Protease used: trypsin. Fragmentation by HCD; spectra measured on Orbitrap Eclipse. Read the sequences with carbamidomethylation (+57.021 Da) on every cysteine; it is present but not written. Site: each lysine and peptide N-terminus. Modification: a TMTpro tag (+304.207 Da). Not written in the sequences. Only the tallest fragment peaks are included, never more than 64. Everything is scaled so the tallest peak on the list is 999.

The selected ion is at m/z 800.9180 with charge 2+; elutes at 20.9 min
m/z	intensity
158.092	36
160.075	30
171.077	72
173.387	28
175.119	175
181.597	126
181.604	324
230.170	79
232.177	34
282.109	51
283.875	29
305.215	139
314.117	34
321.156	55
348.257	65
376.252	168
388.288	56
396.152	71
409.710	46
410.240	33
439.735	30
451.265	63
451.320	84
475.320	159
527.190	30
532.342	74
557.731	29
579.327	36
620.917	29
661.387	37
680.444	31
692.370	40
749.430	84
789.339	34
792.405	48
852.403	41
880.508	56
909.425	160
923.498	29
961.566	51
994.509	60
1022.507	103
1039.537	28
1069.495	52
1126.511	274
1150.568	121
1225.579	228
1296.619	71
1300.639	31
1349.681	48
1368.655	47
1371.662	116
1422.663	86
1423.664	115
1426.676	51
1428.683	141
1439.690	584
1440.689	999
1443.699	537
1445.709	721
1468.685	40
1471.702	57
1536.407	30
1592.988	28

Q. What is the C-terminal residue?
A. R, arginine.

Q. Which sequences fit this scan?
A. AVGCCGLQLYR [firm]

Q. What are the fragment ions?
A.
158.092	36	y1-NH3
160.075	30	?
171.077	72	?
173.387	28	?
175.119	175	y1
181.597	126	?
181.604	324	?
230.170	79	?
232.177	34	?
282.109	51	?
283.875	29	?
305.215	139	tag ion
314.117	34	?
321.156	55	y2-NH3
348.257	65	a1
376.252	168	b1
388.288	56	?
396.152	71	?
409.710	46	?
410.240	33	?
439.735	30	?
451.265	63	y3
451.320	84	?
475.320	159	b2
527.190	30	?
532.342	74	b3
557.731	29	?
579.327	36	y4
620.917	29	?
661.387	37	?
680.444	31	?
692.370	40	b4
749.430	84	y6
789.339	34	?
792.405	48	precursor-NH3²⁺
852.403	41	b5
880.508	56	?
909.425	160	b6
923.498	29	?
961.566	51	?
994.509	60	a7
1022.507	103	b7
1039.537	28	?
1069.495	52	y8
1126.511	274	y9
1150.568	121	b8
1225.579	228	y10
1296.619	71	?
1300.639	31	?
1349.681	48	?
1368.655	47	?
1371.662	116	?
1422.663	86	?
1423.664	115	?
1426.676	51	?
1428.683	141	?
1439.690	584	?
1440.689	999	?
1443.699	537	?
1445.709	721	?
1468.685	40	?
1471.702	57	?
1536.407	30	?
1592.988	28	?

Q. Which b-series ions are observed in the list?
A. b1, b2, b3, b4, b5, b6, b7 and b8.